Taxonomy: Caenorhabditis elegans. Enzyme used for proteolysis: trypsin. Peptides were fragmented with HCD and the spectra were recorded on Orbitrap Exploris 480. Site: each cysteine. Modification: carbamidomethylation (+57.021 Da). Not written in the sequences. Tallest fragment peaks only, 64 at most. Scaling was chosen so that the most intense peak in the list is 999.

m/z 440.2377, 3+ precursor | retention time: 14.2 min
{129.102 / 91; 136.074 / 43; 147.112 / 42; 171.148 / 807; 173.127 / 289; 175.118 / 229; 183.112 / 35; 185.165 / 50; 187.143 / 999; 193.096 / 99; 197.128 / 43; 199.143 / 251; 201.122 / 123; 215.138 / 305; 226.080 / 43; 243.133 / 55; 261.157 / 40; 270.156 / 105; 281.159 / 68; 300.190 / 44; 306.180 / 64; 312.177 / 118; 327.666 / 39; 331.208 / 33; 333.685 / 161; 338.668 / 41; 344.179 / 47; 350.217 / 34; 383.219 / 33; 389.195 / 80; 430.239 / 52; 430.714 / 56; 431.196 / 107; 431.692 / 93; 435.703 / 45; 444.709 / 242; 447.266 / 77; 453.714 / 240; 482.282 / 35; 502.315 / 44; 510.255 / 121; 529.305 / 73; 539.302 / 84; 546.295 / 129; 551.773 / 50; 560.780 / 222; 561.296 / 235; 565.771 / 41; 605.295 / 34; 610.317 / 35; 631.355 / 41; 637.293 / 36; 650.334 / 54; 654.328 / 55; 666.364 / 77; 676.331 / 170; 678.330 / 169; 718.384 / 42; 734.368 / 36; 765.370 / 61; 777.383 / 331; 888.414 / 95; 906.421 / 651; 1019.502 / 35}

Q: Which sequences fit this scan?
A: VVTIETDNGSKR [99%]

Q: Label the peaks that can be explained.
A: 187.143 int TI-CO, 171.148 a2, 906.421 y8, 777.383 y7, 215.138 int TI, 173.127 int VT-CO, 199.143 b2, 444.709 y8-H2O 2+, 453.714 y8 2+, 175.118 y1, 560.780 y10 2+, 676.331 y6, 201.122 int VT, 510.255 y9 2+, 888.414 y8-H2O, 389.195 y7 2+, 447.266 y4, 281.159 y5 2+, 243.133 int IE, 430.239 y4-NH3, 551.773 y10-H2O 2+, 344.179 int TIE, 300.190 b3, 197.128 int TI-H2O, 338.668 y6 2+, 610.317 y11 2+, 183.112 int VT-H2O, 1019.502 y9

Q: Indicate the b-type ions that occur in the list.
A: b2 and b3.

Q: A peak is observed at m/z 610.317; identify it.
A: m/z 610.317 is assigned as y11 2+, that is, the last 11 residues (VTIETDNGSKR), charge 2+.

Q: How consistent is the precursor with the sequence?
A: The calculated value is m/z 440.2369, and the resulting error is +1.8 ppm.